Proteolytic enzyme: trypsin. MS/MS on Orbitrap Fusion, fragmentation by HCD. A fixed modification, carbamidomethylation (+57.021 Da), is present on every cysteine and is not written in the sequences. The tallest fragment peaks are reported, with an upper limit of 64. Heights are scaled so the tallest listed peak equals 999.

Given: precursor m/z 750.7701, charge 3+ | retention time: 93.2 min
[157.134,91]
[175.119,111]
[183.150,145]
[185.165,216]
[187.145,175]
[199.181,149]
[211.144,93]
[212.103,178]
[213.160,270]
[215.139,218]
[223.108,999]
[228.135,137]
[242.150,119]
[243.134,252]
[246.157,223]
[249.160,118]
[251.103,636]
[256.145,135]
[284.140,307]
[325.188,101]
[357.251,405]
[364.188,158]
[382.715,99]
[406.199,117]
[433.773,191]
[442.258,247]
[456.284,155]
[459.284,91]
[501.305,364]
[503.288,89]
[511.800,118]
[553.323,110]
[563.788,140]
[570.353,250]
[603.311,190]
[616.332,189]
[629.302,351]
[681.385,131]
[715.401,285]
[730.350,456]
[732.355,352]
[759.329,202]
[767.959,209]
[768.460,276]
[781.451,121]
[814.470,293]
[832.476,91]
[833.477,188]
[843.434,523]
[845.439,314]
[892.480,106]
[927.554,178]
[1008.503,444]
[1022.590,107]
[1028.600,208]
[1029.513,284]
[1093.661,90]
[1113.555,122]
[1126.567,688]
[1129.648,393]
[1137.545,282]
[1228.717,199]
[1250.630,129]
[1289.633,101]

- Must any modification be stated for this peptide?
  Yes. The peptide carries the following: deamidation on N15.

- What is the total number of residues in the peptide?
  Residues: 20.

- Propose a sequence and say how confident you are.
  1. RVWKPNLQVTTLVVN[+0.9840]GSPIK [0.99]

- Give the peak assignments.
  {"y5-H2O++": 242.150, "PNL internal": 325.188, "y3": 357.251, "b6-NH3++": 382.715, "b3": 442.258, "y5": 501.305, "b8-NH3++": 503.288, "b8++": 511.800, "b4-NH3": 553.323, "b4": 570.353, "y6": 616.332, "y7": 715.401, "b13++": 768.460, "b6": 781.451, "y8": 814.470, "y16-NH3++": 832.476, "y9": 927.554, "b8": 1022.590, "y10": 1028.600, "y11": 1129.648, "y12": 1228.717}